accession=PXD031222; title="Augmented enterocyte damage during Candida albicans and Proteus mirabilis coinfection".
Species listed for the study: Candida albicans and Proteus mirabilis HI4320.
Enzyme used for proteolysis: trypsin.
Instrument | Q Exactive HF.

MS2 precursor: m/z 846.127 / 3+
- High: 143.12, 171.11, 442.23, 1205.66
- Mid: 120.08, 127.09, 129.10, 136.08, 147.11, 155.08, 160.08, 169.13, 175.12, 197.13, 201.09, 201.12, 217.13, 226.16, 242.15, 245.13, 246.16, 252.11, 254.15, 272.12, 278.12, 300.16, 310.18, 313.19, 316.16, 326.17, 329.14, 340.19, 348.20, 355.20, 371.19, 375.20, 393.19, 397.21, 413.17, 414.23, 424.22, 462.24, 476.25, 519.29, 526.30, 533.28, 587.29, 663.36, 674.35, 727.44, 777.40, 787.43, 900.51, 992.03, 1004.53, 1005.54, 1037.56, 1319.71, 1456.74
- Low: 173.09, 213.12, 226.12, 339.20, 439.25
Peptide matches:
* GIEAAIPFAPLHNPAHLIGIEEAR (0.99)
Modifications: none; Elemental formula: C116H182N32O32; Bond coverage: 13 of 23; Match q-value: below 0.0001; Protein: Acetate kinase (ackA, B4EZD9); Residues: 112-135; Species: Proteus mirabilis; Measured neutral mass: 2535.359 Da
Peak assignments: 120.08 is imm. F | 143.12 is a2 | 171.11 is b2 | 173.09 is int. EA-CO | 175.12 is y1 | 201.09 is int. EA | 217.13 is int. PF-CO | 245.13 is int. PF | 246.16 is y2 | 252.11 is int. HN | 272.12 is int. EAA | 300.16 is b3 | 316.16 is int. PFA | 348.20 is int. PLH | 371.19 is b4 | 375.20 is y3 | 414.23 is a5 | 424.22 is b5-H2O | 442.23 is b5 | 462.24 is int. PLHN | 519.29 is y9^2 | 526.30 is int. PFAPL | 674.35 is y6 | 787.43 is y7 | 900.51 is y8 | 1037.56 is y9 | 1205.66 is y11 | 1319.71 is y12